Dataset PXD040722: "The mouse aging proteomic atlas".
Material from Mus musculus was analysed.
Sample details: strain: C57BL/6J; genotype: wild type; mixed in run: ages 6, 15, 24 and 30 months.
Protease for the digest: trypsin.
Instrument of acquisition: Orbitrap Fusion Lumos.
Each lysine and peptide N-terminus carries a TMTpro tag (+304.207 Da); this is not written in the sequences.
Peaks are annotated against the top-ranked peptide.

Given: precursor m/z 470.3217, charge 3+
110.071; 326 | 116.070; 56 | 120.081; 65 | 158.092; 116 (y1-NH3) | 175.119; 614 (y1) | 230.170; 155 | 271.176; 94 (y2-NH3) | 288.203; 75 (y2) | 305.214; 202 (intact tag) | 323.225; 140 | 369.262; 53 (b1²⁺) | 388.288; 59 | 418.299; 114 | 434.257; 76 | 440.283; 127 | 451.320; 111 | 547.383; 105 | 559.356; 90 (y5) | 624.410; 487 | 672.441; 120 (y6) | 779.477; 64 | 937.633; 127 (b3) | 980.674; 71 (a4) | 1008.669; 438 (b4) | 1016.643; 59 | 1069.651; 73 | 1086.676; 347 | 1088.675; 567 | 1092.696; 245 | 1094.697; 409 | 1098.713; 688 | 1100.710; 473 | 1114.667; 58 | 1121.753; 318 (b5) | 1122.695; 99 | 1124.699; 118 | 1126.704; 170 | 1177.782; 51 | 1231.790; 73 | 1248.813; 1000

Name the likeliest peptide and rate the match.
KLSALLR
Certainty: almost certain